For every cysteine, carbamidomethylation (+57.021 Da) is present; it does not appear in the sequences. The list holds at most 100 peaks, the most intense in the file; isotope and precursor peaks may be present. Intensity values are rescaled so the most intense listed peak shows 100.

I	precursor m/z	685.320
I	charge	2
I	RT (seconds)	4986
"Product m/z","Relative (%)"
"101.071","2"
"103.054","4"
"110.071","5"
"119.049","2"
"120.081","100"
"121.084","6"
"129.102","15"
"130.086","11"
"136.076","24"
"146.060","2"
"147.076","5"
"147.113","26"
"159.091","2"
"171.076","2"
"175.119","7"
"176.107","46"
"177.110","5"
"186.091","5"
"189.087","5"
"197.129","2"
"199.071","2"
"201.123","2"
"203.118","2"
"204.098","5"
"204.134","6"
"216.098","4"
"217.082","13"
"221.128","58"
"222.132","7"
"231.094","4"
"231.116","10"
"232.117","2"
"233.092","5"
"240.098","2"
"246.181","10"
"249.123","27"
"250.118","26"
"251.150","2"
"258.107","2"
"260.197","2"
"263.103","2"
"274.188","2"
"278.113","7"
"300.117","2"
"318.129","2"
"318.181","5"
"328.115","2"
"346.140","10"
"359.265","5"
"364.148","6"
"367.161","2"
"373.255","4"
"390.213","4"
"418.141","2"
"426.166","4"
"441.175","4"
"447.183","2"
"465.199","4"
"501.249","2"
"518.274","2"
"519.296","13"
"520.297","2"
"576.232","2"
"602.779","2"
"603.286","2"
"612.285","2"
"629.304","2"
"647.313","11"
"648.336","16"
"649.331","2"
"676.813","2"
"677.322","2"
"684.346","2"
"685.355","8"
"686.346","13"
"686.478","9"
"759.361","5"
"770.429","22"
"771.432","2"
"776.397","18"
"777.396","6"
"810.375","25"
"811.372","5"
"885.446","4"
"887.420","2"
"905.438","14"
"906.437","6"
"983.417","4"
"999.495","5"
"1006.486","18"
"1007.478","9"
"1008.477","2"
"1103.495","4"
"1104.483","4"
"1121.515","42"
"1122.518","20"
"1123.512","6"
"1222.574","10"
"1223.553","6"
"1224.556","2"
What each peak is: imm(F) at 120.08 | a2+ at 221.13 | y9+ at 1121.52 | b2+ at 249.12 | y1+ at 147.11 | y9+ M+1 at 1122.52 | y6+ at 776.40 | y8+ at 1006.49 | y5+ at 648.34 | y1-H2O+ at 129.10 | y7+ at 905.44 | int(TD) at 217.08 | y4+ at 519.30 | y1-NH3+ at 130.09 | b2-H2O+ at 231.12 | y2+ at 246.18 | b3-H2O+ at 346.14 | a2+ M+1 at 222.13 | b3+ at 364.15 | imm(F) M+1 at 121.08 | y6+ M+1 at 777.40 | y7+ M+1 at 906.44 | y9+ M+2 at 1123.51 | y3+ at 359.27 | int(TD-CO) at 189.09 | b4+ at 465.20 | y9-NH3+ at 1104.48 | y9-H2O+ at 1103.50 | int(TDT-H2O) at 300.12 | int(QEC) at 418.14 | imm(Q) at 101.07 | b4-H2O+ at 447.18 | int(TD-H2O) at 199.07 | y10-H2O++ M+1 at 603.29 | int(EQ-H2O) at 240.10 | int(EQ) at 258.11 | y4+ M+1 at 520.30 | b2-H2O+ M+1 at 232.12 | b5-H2O+ at 576.23 | int(TDT) at 318.13 | y10-H2O++ at 602.78 | y7-H2O+ at 887.42
Rank 1: FTDTEQECLVK
Confidence in the match: 0.99
Close rivals: nothing close
Formula: C58H92N14O22S | Matched intensity: 58% | Bonds covered: 9 of 10

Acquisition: Taxon: Homo sapiens. Sample conditions: material: peripheral blood mononuclear cell nuclear extract; treatment: none (nuclear proteome); extract: nuclear extract, FASP digest; method: label-free, SAX fractionation; fraction: SAX pH 8. Fragmentation technique: HCD.